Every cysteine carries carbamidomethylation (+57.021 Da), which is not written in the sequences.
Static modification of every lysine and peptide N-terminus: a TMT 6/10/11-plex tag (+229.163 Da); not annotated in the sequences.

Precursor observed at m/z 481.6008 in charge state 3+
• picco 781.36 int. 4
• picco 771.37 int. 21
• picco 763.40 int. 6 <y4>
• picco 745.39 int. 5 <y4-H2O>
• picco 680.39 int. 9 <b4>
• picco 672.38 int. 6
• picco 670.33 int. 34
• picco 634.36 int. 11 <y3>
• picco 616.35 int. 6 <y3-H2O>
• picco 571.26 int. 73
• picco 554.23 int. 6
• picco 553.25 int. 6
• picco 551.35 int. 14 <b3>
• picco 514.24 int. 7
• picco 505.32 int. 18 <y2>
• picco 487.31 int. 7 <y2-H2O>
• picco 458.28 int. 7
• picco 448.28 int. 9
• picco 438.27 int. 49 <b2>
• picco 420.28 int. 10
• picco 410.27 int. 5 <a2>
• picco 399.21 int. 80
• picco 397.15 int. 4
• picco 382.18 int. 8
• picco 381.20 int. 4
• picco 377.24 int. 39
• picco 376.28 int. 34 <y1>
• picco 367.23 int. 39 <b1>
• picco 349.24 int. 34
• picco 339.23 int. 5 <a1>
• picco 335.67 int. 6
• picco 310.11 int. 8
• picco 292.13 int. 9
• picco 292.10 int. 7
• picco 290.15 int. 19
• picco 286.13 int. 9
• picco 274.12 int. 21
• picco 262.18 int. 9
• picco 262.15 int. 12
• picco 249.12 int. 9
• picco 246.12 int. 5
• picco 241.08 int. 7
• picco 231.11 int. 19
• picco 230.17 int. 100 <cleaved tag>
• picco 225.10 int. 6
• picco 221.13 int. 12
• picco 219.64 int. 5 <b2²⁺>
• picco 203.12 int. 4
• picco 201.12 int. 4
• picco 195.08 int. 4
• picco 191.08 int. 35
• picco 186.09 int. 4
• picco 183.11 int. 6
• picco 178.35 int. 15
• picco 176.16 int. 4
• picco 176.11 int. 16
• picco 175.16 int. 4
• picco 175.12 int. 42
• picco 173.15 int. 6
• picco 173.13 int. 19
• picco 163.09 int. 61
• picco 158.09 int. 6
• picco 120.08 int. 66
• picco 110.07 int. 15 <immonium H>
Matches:
- HALEEEEK, highly likely
- HAIEEEEK, less likely
Leucine and isoleucine cannot be told apart here.
Modified residues: only the fixed ones; Molecular formula: C57[13C]8H105N13[15N]2O21; Theoretical neutral mass: 1441.7819 Da; Error: -0.9 ppm; Explained intensity: 29%; Bond coverage: 7 of 7; Residues the ladder does not order: none

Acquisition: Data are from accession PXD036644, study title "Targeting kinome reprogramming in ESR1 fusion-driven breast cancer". Species in the dataset: Homo sapiens and Mus musculus. Conditions of this sample: material: patient-derived xenograft tumor; clinical group: ER-positive breast cancer; fraction: 05. Enzyme used for proteolysis: trypsin. How were the spectra acquired? On LTQ Orbitrap, using HCD.